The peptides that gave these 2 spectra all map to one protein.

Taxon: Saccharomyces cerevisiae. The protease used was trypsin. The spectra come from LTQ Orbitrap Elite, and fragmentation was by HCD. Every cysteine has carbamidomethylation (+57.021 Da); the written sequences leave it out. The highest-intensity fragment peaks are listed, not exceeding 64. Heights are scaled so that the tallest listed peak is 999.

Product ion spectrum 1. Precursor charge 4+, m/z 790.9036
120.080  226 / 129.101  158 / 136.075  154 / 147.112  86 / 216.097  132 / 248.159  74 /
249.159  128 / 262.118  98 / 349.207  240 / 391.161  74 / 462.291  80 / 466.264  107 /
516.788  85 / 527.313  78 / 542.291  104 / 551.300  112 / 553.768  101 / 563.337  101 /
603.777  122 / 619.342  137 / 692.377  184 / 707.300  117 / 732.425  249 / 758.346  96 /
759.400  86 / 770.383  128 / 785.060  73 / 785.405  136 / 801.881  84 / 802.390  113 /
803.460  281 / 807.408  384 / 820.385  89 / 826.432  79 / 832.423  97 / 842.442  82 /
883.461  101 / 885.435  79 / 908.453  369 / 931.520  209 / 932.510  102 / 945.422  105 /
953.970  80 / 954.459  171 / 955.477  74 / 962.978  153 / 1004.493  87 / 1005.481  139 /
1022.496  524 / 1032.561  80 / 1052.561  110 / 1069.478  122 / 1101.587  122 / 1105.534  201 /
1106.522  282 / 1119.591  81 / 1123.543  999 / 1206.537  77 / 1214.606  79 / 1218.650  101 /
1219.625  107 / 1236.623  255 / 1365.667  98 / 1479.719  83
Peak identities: y1 +K = 147.112 | y2 +T = 248.159 | y3 +T = 349.207 | y4 +I = 462.291 | y5 +T = 563.337 | y6 +E = 692.377 | y7 +D = 807.408 | y8 +T = 908.453 | y9 +N = 1022.496 | y10 +T = 1123.543 | y11 +I = 1236.623 | y12 +E = 1365.667 | y13 +N = 1479.719 | b5 = 619.342 | b6 +L = 732.425 | b7 +A = 803.460 | b8 +Q = 931.520 | b8(2+) = 466.264 | b9 +T = 1032.561 | b9(2+) = 516.788 | b10 +S = 1119.591 | b17(2+) = 962.978 | y1-H2O = 129.101 | y9-H2O = 1004.493 | y10-H2O = 1105.534 | y10-NH3 = 1106.522 | b10-H2O = 1101.587 | b10-H2O(2+) = 551.300 | b17-H2O(2+) = 953.970 | a2 = 249.159 | int. TN = 216.097 | int. NF = 262.118 | int. FNE = 391.161 | immonium F = 120.080 | immonium Y = 136.075
Putative IDs:
- YLKDVLAQTSVTTNFNEITNTDETITTK	very strong

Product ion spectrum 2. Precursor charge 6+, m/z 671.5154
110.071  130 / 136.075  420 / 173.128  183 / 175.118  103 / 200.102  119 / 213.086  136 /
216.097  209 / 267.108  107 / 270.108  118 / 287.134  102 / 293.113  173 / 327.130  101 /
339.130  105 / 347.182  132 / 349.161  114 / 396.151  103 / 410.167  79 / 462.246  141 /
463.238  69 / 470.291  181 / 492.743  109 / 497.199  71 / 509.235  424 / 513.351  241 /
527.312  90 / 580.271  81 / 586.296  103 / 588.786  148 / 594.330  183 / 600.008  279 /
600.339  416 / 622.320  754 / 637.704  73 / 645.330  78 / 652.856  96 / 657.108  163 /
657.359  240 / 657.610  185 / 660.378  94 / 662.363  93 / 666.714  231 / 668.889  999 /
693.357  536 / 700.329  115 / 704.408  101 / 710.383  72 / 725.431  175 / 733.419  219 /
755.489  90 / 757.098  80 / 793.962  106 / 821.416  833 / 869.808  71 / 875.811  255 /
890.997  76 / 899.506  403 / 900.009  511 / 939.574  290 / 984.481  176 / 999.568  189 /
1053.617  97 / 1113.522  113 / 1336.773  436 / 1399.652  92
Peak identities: y1 +R = 175.118 | y4 +PIK = 513.351 | y6 +NK = 755.489 | y8 +PS = 939.574 | y8(2+) = 470.291 | y9 +N = 1053.617 | y9(2+) = 527.312 | y12 +PSV = 1336.773 | y12(2+) = 668.889 | y13(2+) +I = 725.431 | y14(2+) +H = 793.962 | y16(2+) +PN = 899.506 | y16(3+) = 600.008 | y17(3+) +L = 637.704 | y18(2+) +S = 999.568 | y18(3+) = 666.714 | y19(3+) +I = 704.408 | y20(3+) +S = 733.419 | y21(3+) +A = 757.098 | y25(3+) = 875.811 | b2 +HE = 267.108 | b3 +E = 396.151 | b4 +L = 509.235 | b5 +L = 622.320 | b6 +A = 693.357 | b6(2+) = 347.182 | b7 +Q = 821.416 | b8 +Y = 984.481 | b8(2+) = 492.743 | b9 +E = 1113.522 | b12 +SQA = 1399.652 | b12(2+) = 700.329 | y12-NH3(2+) = 660.378 | y16-NH3(2+) = 890.997 | a5 = 594.330 | int. AQ = 200.102 | int. PD = 213.086 | int. SQ = 216.097 | int. PDG = 270.108 | int. SQA = 287.134 | int. YE = 293.113 | int. PNH = 349.161 | int. LPNH = 462.246 | immonium H = 110.071 | immonium Y = 136.075 | y16(3+) isotope = 600.339 | y16(2+) isotope = 900.009
Putative IDs:
- HEELLAQYESQAPDGSASISLPNHIPSVNPSNKPIKR	very strong

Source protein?
SWI/SNF global transcription activator complex subunit SWP82 (SWP82, P43554).

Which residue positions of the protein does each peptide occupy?
HEELLAQYESQAPDGSASISLPNHIPSVNPSNKPIKR (345-381), YLKDVLAQTSVTTNFNEITNTDETITTK (519-546).

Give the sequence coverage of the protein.
65 of the 623 residues, or 10%.